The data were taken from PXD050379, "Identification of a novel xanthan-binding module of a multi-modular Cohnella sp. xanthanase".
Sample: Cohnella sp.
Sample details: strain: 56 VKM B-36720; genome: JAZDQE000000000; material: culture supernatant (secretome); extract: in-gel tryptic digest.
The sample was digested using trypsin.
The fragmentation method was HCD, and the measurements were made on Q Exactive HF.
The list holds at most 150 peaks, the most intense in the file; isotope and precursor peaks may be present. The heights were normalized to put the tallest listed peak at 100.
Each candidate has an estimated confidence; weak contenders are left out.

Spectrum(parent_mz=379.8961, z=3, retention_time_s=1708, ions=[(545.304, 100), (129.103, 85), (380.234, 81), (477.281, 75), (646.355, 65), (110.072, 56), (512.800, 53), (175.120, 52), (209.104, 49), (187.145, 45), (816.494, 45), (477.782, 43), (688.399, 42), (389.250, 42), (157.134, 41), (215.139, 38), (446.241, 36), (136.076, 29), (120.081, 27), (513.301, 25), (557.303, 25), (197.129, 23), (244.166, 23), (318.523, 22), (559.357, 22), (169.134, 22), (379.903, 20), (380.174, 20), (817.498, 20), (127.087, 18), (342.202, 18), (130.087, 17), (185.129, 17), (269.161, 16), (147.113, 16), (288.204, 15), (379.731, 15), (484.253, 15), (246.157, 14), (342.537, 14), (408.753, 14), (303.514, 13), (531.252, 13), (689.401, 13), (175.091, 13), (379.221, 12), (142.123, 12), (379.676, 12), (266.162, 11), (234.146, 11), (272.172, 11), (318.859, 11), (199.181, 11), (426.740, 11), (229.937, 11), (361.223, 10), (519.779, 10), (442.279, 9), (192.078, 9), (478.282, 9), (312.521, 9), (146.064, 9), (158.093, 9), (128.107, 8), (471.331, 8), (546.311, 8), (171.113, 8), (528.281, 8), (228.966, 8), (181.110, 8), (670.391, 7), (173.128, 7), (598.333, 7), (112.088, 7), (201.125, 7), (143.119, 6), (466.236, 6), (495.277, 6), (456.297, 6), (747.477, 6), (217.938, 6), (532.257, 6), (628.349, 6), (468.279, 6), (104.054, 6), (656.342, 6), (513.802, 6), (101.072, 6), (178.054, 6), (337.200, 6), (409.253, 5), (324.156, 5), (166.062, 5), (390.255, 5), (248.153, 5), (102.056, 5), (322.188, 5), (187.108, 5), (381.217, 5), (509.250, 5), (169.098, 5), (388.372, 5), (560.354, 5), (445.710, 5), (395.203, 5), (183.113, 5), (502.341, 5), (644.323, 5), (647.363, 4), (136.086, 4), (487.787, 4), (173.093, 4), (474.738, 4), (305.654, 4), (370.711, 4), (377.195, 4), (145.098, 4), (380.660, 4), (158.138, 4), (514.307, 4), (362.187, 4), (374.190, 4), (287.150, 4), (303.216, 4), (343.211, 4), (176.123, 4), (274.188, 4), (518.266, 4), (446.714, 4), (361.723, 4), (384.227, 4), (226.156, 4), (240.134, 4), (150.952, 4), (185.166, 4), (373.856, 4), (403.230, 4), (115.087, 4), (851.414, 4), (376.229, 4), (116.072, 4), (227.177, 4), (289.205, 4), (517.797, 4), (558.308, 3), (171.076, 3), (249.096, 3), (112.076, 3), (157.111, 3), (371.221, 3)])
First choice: LAHKEGLTLR
Est. probability: 99%
Precursor mass error: -0.1 ppm
Explained intensity: 36%
Bonds covered: 9 of 9
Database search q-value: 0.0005
Protein match: Fumarate hydratase class II (fumC, A0ABT6TTG7)
Position in protein: 426-435
Ion assignments: 175.12 (y(1)), 288.20 (y(2)), 389.25 (y(3)), 502.34 (y(4)), 559.36 (y(5)), 688.40 (y(6)), 816.49 (y(7)), 408.75 (y(7)^2), 477.28 (y(8)^2), 318.52 (y(8)^3), 512.80 (y(9)^2), 342.20 (y(9)^3), 185.13 (b(2)), 322.19 (b(3)), 157.11 (y(1)-H2O), 158.09 (y(1)-NH3), 670.39 (y(6)-H2O), 468.28 (y(8)-H2O^2), 157.13 (a(2)), 337.20 (internal AHK), 377.20 (internal HKE-H2O), 395.20 (internal HKE), 102.06 (E immonium), 110.07 (H immonium), 112.09 (R-NH3 immonium), 158.14 (a(2) iso1), 176.12 (y(1) iso1), 289.21 (y(2) iso1), 318.86 (y(8)^3 iso1), 342.54 (y(9)^3 iso1), 390.26 (y(3) iso1), 409.25 (y(7)^2 iso1), 477.78 (y(8)^2 iso1), 478.28 (y(8)^2 iso2), 513.30 (y(9)^2 iso1), 513.80 (y(9)^2 iso2), 514.31 (y(9)^2 iso3), 689.40 (y(6) iso1), 817.50 (y(7) iso1)